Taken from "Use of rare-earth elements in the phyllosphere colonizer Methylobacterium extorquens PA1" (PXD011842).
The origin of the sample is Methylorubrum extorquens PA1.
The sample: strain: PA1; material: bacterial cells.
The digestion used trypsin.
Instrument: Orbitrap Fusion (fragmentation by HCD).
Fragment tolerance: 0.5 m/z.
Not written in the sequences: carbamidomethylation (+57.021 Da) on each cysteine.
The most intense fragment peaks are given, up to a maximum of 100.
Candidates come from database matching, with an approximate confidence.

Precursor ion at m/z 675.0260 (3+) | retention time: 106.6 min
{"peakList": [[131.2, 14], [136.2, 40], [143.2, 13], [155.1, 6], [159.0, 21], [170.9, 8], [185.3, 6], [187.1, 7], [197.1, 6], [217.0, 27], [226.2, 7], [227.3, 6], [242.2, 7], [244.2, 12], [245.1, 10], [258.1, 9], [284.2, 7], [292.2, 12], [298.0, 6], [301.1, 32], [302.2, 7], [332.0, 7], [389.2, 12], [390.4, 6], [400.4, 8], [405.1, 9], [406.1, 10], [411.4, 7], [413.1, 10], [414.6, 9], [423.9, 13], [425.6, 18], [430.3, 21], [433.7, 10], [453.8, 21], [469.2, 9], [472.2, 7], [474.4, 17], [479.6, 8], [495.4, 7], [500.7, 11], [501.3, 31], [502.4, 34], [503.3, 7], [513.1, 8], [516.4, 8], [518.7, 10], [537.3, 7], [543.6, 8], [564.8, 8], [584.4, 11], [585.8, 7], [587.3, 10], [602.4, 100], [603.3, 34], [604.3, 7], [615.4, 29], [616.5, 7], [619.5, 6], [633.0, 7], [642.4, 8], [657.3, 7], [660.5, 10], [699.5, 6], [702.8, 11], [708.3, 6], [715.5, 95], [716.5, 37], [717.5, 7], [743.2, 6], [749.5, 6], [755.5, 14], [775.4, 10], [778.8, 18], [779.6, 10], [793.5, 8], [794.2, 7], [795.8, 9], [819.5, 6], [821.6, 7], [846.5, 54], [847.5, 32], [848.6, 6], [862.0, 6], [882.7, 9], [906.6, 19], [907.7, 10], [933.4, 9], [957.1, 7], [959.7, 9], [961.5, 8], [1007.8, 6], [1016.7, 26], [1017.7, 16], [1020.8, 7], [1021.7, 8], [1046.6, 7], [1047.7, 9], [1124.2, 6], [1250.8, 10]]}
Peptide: GTPFSGILYAGLMLTAEGPK - 99%
Mods: none | Elemental formula: C93H147N21O27S | Mass error: +3.2 ppm | Intensity explained: 49% | Backbone bonds with an ion: 12 of 19 | Observed mass: 2022.056 Da | Stretches of unproven order: G1-T2, P3-I7, Y9-A10, P19-K20
Ions assigned:
m/z 136.2: immonium Y
m/z 159.0: b2
m/z 226.2: y2-H2O
m/z 244.2: y2
m/z 284.2: y3-NH3
m/z 301.1: y3
m/z 423.9: y8++
m/z 430.3: y4
m/z 472.2: b5-H2O
m/z 495.4: b10-H2O++
m/z 501.3: y5
m/z 584.4: y6-H2O
m/z 602.4: y6
m/z 603.3: y6 isotope
m/z 642.4: b7-H2O
m/z 660.5: b7
m/z 715.5: y7
m/z 716.5: y7 isotope
m/z 755.5: b8-H2O
m/z 846.5: y8
m/z 847.5: y8 isotope
m/z 862.0: b17++
m/z 933.4: y18++
m/z 959.7: y9
m/z 1016.7: y10
m/z 1017.7: y10 isotope
m/z 1046.6: b11-H2O
m/z 1250.8: y12